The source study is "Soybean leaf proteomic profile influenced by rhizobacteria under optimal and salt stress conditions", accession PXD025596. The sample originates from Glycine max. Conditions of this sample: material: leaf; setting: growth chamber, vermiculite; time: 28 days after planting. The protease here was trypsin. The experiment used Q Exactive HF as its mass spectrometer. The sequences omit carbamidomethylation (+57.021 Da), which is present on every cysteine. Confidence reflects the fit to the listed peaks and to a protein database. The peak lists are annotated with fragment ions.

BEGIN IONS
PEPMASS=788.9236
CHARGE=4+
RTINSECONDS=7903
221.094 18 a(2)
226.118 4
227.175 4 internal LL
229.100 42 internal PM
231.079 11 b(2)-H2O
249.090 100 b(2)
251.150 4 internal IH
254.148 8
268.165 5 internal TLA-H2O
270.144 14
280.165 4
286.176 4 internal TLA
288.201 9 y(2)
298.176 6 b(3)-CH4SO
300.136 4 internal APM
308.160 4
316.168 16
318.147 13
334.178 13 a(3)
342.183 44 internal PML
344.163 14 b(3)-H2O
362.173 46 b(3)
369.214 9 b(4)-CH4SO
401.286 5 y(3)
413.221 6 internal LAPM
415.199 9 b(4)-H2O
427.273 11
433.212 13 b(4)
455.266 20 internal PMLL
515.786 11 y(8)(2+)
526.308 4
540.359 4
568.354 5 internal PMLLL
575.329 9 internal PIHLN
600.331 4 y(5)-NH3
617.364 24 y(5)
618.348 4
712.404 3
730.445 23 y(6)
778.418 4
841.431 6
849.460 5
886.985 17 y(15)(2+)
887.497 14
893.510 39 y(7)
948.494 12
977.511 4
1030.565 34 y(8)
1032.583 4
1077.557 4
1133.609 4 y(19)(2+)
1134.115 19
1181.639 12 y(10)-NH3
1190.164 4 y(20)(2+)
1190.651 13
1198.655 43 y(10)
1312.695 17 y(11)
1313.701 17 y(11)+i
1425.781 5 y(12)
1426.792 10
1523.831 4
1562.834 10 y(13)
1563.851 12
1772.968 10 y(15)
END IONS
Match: M(+15.99)TLAPMLLLENHPIHLNPAHYISEIIR 0.99
Modified residues: oxidation on M1
Share of listed intensity explained: 77%
Cleavages seen: 16 of 26
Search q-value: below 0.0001
Order not shown by the fragments: M1-T2, P5-L7, L9-H12, P13-I14, P18-A19, S23-E24, I26-R27